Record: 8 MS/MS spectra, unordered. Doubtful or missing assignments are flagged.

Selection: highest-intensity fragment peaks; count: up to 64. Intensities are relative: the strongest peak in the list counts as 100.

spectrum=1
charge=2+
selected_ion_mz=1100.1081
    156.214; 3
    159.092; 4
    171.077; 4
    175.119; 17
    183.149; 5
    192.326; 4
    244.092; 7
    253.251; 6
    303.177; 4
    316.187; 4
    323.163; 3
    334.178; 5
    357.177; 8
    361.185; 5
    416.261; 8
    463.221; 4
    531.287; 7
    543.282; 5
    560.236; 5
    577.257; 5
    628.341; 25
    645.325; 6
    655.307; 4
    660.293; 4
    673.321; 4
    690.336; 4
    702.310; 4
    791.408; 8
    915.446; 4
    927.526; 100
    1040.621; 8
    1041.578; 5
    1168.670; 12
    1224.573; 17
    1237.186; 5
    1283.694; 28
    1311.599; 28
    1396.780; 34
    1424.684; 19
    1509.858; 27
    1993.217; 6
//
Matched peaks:
- 175.12: y1 +R
- 303.18: y2 +Q
- 416.26: y3 +L
- 531.29: y4 +D
- 927.53: y8
- 1040.62: y9 +I
- 1168.67: y10 +Q
- 1283.69: y11 +D
- 1396.78: y12 +L
- 1509.86: y13 +L
- 334.18: b3 +GYL
- 577.26: b5 +NE
- 690.34: b6 +I
- 560.24: b5-17
- 673.32: b6-17
- 244.09: internal-NE
- 357.18: internal-LNE
Sequence: GYLNEILLDQIPSLVDLQR - 98%

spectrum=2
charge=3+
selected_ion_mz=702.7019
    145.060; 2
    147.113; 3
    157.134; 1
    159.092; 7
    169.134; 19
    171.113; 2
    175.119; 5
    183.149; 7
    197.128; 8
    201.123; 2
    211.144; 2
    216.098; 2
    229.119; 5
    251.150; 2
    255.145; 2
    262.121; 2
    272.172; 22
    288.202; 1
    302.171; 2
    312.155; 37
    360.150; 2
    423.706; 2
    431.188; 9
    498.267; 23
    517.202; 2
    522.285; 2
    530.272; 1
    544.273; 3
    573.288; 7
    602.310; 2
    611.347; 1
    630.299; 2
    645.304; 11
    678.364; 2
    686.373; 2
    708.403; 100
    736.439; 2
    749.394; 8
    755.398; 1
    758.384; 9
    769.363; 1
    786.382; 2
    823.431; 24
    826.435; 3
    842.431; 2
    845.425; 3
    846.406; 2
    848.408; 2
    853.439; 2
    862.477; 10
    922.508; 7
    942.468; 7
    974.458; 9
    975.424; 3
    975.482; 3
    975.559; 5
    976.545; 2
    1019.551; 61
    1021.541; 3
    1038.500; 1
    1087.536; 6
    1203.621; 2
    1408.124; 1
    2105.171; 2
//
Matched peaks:
- 175.12: y1 +R
- 272.17: y2 +P
- 498.27: y4 +PE
- 611.35: y5 +I
- 708.40: y6 +P
- 823.43: y7 +D
- 922.51: y8 +V
- 1019.55: y9 +P
- 573.29: b5
- 686.37: b6 +L
- 846.41: b7 +C[Carbamidomethyl]
- 423.71: b7(2+)
- 974.46: b9 +AG
- 1087.54: b10 +L
- 544.27: b10(2+)
- 853.44: b16(2+)
- 255.15: y2-17
- 312.16: b3-18
- 302.17: a3
- 169.13: internal-PV-28
- 171.11: internal-GL
- 183.15: internal-LP-28
- 197.13: internal-PV
- 201.12: internal-SL
- 211.14: internal-LP
- 229.12: internal-DL
Sequence: [Acetyl]-SSLKDLC[Carbamidomethyl]AGLPVDPIPEPR - 99%

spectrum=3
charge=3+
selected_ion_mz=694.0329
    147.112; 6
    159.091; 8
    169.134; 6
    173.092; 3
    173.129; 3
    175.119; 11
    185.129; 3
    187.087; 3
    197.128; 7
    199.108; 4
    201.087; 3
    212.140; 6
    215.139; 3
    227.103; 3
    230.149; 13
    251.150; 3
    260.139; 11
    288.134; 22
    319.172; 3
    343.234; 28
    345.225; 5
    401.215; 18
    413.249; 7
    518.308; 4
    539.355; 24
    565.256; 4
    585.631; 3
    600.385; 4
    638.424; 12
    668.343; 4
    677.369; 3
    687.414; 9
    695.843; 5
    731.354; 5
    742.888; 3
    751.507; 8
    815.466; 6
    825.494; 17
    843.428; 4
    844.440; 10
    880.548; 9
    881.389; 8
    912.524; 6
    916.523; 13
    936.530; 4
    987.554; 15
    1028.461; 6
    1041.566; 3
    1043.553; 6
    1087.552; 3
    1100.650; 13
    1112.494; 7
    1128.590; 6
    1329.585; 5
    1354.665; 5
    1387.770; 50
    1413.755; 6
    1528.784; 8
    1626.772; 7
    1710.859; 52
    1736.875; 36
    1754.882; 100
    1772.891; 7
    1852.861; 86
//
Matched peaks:
- 147.11: y1 +K
- 343.23: y3 +PV
- 539.36: y5 +PV
- 638.42: y6 +V
- 751.51: y7 +I
- 880.55: y8 +E
- 881.39: b9
- 1028.46: b10 +F
- 565.26: b11(2+) +T
- 1329.59: b13 +AE
- 518.31: y10-17(2+)
- 159.09: Imm-W
Sequence: WAAAHESGAFTAEIVPVPVK - 90%

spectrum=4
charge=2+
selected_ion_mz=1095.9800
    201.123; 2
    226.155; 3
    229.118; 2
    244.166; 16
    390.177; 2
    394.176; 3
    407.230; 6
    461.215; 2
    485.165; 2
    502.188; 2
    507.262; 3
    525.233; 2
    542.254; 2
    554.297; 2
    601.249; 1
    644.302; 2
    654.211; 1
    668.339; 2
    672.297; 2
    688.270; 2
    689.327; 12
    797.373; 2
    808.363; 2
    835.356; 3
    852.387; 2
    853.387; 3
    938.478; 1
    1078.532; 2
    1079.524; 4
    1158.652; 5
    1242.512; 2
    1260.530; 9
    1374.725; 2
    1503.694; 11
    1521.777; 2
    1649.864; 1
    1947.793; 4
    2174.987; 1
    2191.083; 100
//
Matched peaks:
- 244.17: y2 +PK
- 1503.69: y14
- 502.19: b5
- 688.27: b6 +W
- 1947.79: b18
- 226.16: y2-18
- 485.17: b5-17
Sequence: DSANNWPSMNGGSAWEKDPK - 60% or anything else - 40%

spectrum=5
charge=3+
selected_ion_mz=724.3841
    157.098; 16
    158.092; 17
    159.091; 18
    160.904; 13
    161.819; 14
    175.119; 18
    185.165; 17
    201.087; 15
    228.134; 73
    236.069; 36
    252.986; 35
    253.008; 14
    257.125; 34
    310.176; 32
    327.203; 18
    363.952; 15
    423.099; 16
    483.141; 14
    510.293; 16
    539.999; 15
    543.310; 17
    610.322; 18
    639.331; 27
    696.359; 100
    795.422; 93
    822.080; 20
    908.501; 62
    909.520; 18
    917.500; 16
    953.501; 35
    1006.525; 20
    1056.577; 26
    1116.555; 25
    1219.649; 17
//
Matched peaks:
- 310.18: y2 +YK
- 510.29: y4 +TV
- 639.33: y5 +E
- 696.36: y6 +G
- 795.42: y7 +V
- 908.50: y8 +L
- 257.13: b3 +NAA
- 953.50: b10
- 1116.56: b11 +Y
- 158.09: a2
- 157.10: internal-VG
- 201.09: internal-EA
- 228.13: internal-LN
Sequence: NAALNAVVEAYFLVGETVYK - 90%

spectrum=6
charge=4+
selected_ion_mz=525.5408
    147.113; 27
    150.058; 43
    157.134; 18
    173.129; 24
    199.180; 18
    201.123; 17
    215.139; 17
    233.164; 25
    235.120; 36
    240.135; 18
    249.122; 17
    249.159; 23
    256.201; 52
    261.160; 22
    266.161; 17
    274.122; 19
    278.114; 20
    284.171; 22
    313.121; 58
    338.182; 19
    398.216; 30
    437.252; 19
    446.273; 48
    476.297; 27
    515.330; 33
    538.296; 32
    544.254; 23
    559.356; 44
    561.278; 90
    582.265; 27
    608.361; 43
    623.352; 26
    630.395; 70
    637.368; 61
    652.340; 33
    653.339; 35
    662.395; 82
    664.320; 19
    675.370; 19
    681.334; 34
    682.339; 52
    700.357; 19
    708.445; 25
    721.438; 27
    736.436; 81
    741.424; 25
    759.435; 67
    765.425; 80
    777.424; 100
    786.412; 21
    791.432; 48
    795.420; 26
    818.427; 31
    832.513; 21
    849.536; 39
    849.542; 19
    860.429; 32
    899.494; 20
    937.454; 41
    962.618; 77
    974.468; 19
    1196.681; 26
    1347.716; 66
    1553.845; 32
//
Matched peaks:
- 147.11: y1 +K
- 284.17: y2 +H
- 398.22: y3 +N
- 561.28: y4 +Y
- 860.43: y7 +GEI
- 974.47: y8 +N
- 476.30: b4
- 849.54: b7 +LFL
- 962.62: b8 +I
- 266.16: y2-18
- 544.25: y4-17
- 832.51: b7-17
- 899.49: b15-18(2+)
- 721.44: internal-PHLFLI
Sequence: KLPHLFLIYNGEIYNHK - 99%

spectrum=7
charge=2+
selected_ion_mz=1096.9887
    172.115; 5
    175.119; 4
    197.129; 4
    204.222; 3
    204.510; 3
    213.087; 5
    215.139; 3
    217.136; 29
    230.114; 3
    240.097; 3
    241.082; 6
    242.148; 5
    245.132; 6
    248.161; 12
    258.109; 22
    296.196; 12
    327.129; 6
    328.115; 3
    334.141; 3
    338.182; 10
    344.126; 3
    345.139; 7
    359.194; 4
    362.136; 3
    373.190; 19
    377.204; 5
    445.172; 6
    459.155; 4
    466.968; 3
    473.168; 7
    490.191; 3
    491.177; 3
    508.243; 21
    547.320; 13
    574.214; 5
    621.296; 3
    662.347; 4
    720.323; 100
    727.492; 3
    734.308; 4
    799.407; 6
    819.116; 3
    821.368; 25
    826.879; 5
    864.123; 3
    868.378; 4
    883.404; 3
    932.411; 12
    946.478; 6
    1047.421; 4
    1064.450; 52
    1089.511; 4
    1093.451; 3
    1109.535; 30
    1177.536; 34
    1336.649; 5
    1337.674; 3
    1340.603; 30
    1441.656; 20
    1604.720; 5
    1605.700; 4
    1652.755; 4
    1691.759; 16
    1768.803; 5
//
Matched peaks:
- 248.16: y2 +TK
- 377.20: y3 +E
- 508.24: y4 +M
- 720.32: y6 +PD
- 821.37: y7 +T
- 1064.45: y9 +DQ
- 1177.54: y10 +I
- 1340.60: y11 +Y
- 1441.66: y12 +T
- 1604.72: y13 +Y
- 1691.76: y14 +S
- 245.13: b2 +MI
- 373.19: b3 +Q
- 359.19: y3-18
- 932.41: y8-17
- 1047.42: y9-17
- 217.14: a2
- 213.09: internal-PD
- 230.11: internal-QT
- 240.10: internal-QE-18
- 242.15: internal-IQ
- 258.11: internal-QE
- 327.13: internal-QES-18
- 344.13: internal-PDM
- 345.14: internal-QES
- 362.14: internal-MET
- 445.17: internal-TPDM
- 473.17: internal-PDME
- 574.21: internal-PDMET
Sequence: MIQESYTYIDQTPDMETK - 99%

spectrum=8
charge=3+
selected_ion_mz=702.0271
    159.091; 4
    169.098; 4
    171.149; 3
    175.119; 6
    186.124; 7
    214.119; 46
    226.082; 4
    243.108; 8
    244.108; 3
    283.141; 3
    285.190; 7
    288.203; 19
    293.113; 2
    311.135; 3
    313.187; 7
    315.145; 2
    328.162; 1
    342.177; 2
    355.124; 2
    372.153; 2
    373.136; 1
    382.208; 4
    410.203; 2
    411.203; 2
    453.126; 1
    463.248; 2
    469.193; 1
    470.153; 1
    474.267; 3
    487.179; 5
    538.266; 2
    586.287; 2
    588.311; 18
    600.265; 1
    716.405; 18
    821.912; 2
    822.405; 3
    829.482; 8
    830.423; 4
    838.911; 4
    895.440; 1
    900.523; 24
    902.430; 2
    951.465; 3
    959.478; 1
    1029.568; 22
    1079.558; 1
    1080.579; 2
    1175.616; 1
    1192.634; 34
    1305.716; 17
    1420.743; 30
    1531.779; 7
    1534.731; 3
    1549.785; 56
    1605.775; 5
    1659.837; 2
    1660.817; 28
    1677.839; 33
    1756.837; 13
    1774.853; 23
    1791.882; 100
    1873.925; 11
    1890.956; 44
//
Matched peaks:
- 175.12: y1 +R
- 288.20: y2 +I
- 474.27: y4 +GE
- 588.31: y5 +N
- 716.41: y6 +K
- 829.48: y7 +L
- 900.52: y8 +A
- 1029.57: y9 +E
- 1192.63: y10 +Y
- 1305.72: y11 +L
- 1420.74: y12 +D
- 1549.79: y13 +E
- 1677.84: y14 +Q
- 1791.88: y15 +N
- 1890.96: y16 +V
- 214.12: b3 +GGV
- 313.19: b4 +V
- 1531.78: y13-18
- 1659.84: y14-18
- 1660.82: y14-17
- 830.42: y14-18(2+)
- 1774.85: y15-17
- 1873.93: y16-17
- 410.20: b5-17
- 538.27: b6-17
- 186.12: a3
- 285.19: a4
- 243.11: internal-NQ
- 293.11: internal-YE
- 342.18: internal-VNQ
- 355.12: internal-QED-18
- 372.15: internal-NQE
- 373.14: internal-QED
- 487.18: internal-NQED
Sequence: GGVVNQEDLYEALKNGEIR - 99%

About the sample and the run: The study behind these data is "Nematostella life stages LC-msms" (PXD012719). Origin (species): Nematostella vectensis. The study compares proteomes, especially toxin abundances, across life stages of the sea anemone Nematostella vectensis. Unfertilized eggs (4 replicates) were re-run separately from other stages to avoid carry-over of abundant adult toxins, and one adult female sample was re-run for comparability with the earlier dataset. The proteins underwent trypsin digestion. Recorded on Q Exactive. Note that fragments of known charge are reported as if singly charged.